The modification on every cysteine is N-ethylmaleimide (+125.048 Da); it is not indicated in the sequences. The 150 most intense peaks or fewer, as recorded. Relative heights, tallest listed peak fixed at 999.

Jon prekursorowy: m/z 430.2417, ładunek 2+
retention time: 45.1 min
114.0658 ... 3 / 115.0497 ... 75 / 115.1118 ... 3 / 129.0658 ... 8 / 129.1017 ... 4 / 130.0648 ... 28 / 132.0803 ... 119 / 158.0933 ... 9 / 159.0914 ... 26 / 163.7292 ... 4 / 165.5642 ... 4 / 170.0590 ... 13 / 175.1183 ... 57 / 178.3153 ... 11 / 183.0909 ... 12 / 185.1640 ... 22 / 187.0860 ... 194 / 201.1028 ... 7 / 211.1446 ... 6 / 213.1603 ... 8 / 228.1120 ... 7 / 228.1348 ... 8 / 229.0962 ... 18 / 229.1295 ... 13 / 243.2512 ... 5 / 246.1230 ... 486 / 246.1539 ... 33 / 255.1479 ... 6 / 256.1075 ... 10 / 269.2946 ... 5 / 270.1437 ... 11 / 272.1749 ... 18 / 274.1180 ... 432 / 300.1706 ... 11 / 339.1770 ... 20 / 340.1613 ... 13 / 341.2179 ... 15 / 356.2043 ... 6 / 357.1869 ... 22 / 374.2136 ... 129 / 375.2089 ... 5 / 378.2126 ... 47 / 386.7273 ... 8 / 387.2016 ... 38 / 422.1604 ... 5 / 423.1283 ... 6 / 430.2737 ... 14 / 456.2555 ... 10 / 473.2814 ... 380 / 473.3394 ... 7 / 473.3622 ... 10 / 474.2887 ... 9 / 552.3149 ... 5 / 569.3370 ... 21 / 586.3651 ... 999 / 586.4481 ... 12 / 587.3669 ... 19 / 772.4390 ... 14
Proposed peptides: {"SWLVQAR": "99%"}
Modified residues: none; Calculated monoisotopic mass: 858.4712 Da; Precursor mass error: -2.7 ppm; Bonds covered: 6 of 6
Assigned peaks: y5 at 586.3651 | a2 at 246.1230 | b2 at 274.1180 | y4 at 473.2814 | y3 at 374.2136 | y1 at 175.1183 | y6-NH3++ at 378.2126 | b3 at 387.2016 | y2 at 246.1539 | immonium W at 159.0914 | y3-NH3 at 357.1869 | int LV-CO at 185.1640 | y5-NH3 at 569.3370 | y5 13C at 587.3669 | int WL-CO at 272.1749 | int LVQ at 341.2179 | y6 at 772.4390 | y2-NH3 at 229.1295 | int WL at 300.1706 | b2-H2O at 256.1075 | y4-NH3 at 456.2555 | y1-NH3 at 158.0933 | y4 13C at 474.2887 | int LV at 213.1603 | y6++ at 386.7273 | int VQ at 228.1348 | y3-H2O at 356.2043

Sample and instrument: The study's record names Yarrowia lipolytica and Rhodotorula toruloides. Recorded for this sample: strain: IFO0880; material: cells; method: label-free data-dependent acquisition, Orbitrap Fusion Lumos. The digest was prepared with trypsin. Fragmentation was done with HCD.